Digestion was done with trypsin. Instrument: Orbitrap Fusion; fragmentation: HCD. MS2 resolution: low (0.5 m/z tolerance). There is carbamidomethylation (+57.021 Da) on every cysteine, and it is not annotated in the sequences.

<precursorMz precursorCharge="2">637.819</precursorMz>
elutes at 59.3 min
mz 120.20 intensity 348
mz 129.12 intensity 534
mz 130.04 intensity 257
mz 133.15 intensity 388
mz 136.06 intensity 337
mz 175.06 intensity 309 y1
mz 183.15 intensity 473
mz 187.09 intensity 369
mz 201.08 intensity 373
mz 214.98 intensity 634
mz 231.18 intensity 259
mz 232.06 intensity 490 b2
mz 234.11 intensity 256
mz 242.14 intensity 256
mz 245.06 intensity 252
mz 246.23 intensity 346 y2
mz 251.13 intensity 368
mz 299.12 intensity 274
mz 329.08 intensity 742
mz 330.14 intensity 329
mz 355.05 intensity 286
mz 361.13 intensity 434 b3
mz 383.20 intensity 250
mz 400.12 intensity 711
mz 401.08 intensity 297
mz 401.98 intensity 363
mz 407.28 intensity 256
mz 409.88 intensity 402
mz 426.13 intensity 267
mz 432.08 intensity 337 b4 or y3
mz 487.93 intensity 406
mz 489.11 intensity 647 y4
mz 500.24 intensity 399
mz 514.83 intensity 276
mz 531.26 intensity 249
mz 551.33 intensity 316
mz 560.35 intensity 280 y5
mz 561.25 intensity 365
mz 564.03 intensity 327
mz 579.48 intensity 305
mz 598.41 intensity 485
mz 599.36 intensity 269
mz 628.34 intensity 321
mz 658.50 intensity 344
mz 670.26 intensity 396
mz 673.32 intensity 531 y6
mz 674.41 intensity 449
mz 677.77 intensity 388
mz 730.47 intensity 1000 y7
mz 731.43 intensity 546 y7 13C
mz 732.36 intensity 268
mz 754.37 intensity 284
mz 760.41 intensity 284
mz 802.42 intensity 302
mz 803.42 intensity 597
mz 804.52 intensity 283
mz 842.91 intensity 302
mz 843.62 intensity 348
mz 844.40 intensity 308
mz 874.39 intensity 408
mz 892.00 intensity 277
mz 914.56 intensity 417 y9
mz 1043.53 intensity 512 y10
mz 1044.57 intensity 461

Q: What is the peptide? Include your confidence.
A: ACEALGIAGWAR, 99%

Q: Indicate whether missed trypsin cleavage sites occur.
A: Zero.